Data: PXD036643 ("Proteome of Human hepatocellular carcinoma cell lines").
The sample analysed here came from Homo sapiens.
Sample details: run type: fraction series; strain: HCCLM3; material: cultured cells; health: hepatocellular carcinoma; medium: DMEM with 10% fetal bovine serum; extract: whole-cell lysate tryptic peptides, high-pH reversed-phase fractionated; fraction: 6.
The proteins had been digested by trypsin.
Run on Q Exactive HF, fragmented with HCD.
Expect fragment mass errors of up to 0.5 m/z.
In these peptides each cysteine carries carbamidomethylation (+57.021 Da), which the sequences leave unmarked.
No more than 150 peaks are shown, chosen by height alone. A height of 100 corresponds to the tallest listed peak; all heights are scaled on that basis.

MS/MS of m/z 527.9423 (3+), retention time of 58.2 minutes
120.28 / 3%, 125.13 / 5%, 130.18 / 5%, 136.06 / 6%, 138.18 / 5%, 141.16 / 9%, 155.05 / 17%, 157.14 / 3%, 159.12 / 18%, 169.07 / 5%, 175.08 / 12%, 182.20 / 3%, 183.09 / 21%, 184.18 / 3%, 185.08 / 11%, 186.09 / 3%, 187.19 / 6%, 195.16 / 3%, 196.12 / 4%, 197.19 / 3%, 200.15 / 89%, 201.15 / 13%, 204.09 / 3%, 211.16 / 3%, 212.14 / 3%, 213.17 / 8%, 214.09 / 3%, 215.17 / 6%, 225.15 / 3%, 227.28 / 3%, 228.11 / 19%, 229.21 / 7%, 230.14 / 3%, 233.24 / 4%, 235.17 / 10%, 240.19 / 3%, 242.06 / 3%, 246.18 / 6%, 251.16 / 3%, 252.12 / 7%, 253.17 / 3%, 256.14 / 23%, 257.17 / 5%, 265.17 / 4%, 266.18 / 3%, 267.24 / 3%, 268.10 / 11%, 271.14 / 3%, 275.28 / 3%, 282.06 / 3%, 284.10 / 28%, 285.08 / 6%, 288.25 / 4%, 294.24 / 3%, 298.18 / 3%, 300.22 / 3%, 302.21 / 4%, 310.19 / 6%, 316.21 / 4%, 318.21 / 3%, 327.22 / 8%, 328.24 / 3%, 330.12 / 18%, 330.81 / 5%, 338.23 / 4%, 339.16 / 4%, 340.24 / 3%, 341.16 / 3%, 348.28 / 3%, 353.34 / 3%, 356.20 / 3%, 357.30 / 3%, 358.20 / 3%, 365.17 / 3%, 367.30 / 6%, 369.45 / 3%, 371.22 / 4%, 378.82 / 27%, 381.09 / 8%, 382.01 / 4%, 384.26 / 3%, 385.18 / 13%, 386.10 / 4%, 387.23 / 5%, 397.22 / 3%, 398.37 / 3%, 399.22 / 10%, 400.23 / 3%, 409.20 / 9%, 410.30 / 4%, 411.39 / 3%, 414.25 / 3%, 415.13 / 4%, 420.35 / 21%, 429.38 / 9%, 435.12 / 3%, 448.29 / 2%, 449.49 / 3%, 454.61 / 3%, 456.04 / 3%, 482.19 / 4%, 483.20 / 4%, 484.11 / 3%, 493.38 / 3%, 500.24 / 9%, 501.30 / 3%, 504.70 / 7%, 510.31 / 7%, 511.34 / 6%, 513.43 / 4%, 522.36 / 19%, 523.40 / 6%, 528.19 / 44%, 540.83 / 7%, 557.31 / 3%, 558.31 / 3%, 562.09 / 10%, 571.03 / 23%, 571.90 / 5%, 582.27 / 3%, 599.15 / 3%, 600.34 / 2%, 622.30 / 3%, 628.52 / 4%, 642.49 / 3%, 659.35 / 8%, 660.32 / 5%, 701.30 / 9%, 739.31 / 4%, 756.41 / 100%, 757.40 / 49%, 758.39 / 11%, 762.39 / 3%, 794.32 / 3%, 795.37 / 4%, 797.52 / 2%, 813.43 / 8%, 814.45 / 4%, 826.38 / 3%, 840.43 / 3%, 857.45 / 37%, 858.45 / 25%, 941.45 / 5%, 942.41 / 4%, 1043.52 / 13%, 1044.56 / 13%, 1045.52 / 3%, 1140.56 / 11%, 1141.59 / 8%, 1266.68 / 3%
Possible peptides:
* NLVDPWTPHLYAR 0.99
Mass error: -3.1 ppm
Share of listed intensity explained: 44%
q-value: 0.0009
From protein: Condensin complex subunit 1 (NCAPD2, Q15021)
Position in protein: 1088-1100
Protein's organism: Homo sapiens
Measured neutral mass: 1580.805 Da
Cleavage: one end was not made by the enzyme
Order not shown by the fragments: N1-L2, H9-L10
Interpreted peaks:
- y1, 175.08
- y2, 246.18
- y3, 409.20
- y5, 659.35
- y5^2, 330.12
- y6, 756.41
- y6^2, 378.82
- y7, 857.45
- y7^2, 429.38
- y8, 1043.52
- y9, 1140.56
- y9^2, 571.03
- y9^3, 381.09
- b2, 228.11
- b3, 327.22
- b7, 826.38
- y7-H2O^2, 420.35
- b3-NH3, 310.19
- a2, 200.15
- immonium Y, 136.06
- immonium W, 159.12
- y6 M+1, 757.40
- y7 M+1, 858.45
- y9 M+1, 1141.59